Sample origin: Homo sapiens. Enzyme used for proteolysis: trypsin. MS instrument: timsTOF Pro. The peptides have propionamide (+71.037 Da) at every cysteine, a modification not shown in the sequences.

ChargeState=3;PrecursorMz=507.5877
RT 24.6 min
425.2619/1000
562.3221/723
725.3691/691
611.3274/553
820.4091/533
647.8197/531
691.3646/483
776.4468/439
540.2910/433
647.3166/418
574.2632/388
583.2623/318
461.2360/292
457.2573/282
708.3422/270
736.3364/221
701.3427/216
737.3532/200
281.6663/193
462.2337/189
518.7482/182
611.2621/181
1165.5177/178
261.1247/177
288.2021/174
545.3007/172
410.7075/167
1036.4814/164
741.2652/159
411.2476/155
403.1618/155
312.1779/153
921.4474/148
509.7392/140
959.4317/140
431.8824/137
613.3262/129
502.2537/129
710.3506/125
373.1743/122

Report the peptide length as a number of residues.
13 residues in total.

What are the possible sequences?
GGIKEDTEEHHLR
Reliability: 99%

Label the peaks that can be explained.
288.2021 y2
425.2619 y3
562.3221 y4
281.6663 y4++
691.3646 y5
820.4091 y6
410.7075 y6++
921.4474 y7
461.2360 y7++
1036.4814 y8
518.7482 y8++
1165.5177 y9
583.2623 y9++
647.3166 y10++
701.3427 b7
959.4317 b9
545.3007 y4-NH3
509.7392 y8-H2O++
574.2632 y9-H2O++
373.1743 internal-KED
647.8197 y10++ isotope

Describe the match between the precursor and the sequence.
Error in ppm: +2.2 (calculated m/z 507.5866).